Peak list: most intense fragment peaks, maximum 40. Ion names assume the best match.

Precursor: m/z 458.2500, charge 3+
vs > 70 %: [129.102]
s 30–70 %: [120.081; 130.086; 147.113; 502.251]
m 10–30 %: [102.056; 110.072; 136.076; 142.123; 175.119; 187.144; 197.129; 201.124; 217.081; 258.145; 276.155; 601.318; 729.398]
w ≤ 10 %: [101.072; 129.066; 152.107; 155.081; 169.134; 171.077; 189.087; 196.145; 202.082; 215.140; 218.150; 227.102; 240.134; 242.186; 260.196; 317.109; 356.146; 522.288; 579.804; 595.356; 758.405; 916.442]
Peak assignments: 147.113 y1, 276.155 y2, 502.251 y4, 601.318 y5, 522.288 y9²⁺, 579.804 y10²⁺, 215.140 b2, 129.102 y1-H2O, 130.086 y1-NH3, 258.145 y2-H2O, 197.129 b2-H2O, 187.144 a2, 317.109 internal DSN, 356.146 internal PEE, 102.056 E immonium
Putative peptide: LTDSNLKVPEEK
Assignment confidence: 0.99
Chemical formula: C59H101N15O22; Theoretical neutral mass: 1371.7246 Da; Taxon: Homo sapiens; Measured neutral mass: 1371.728 Da

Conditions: organism=Homo sapiens. Recorded for this sample: material: peripheral blood mononuclear cells; treatment: inflammatory stimulation; extract: nuclear proteins; method: Q Exactive LC-MS/MS. Protease for the digest: trypsin. Precursor fragmentation: HCD.